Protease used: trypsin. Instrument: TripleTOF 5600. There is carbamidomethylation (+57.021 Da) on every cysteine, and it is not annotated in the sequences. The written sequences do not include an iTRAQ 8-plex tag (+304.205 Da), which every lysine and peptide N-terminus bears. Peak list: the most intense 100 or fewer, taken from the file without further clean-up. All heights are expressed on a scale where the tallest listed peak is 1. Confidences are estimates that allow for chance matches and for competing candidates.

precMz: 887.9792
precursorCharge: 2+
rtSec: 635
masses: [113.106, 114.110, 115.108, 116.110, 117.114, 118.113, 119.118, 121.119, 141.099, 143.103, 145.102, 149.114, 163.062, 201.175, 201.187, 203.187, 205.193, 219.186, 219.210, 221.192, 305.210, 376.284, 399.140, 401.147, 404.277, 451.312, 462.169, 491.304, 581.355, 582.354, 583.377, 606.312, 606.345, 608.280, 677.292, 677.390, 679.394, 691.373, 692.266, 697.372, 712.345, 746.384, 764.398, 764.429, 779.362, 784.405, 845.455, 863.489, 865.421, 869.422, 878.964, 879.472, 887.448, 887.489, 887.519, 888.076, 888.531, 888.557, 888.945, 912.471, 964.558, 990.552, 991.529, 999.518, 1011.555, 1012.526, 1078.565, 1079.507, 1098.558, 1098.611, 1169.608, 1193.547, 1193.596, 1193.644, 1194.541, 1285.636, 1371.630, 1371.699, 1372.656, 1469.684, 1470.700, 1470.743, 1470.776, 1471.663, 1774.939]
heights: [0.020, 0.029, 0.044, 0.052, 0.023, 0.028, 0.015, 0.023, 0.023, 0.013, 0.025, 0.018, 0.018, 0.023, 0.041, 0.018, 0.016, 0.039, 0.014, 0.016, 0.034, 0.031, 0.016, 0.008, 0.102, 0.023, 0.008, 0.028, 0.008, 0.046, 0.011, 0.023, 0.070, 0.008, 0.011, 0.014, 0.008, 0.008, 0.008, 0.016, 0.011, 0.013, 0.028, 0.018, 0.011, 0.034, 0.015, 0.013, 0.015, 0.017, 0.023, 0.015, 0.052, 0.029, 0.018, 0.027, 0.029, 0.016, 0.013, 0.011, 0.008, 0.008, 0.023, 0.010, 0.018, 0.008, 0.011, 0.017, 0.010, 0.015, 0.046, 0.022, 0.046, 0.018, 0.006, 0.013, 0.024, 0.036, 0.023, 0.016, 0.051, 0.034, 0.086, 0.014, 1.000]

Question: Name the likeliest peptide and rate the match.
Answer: VSDASVQSDMK
ID confidence: 99%

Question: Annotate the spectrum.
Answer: reporter (113.106), reporter (114.110), reporter (115.108), reporter (116.110), reporter (117.114), reporter (118.113), reporter (119.118), reporter (121.119), tag ion (305.210), a1 (376.284), b1 (404.277), y1 (451.312), b2 (491.304), y2 (582.354), b3 (606.345), b4 (677.390), y3 (697.372), b5-H2O (746.384), b5 (764.398), y4 (784.405), b6-H2O (845.455), b6 (863.489), precursor-H2O²⁺ (878.964), precursor-H2O²⁺ 13C (879.472), y5 (912.471), b7 (991.529), y6 (1011.555), b8 (1078.565), y7 (1098.558), y8 (1169.608), b9 (1193.596), y10 (1371.699), precursor (1774.939)

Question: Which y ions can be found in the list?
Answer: y1, y2, y3, y4, y5, y6, y7, y8 and y10.

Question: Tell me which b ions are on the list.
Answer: b1, b2, b3, b4, b5, b6, b7, b8 and b9.

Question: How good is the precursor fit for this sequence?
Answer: From the calculated m/z, 887.9769, an error of +2.6 ppm follows.

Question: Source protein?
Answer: Heat shock cognate 70 kDa protein (Ahy_A04g017187, A0A445DA98), residues 81 to 91.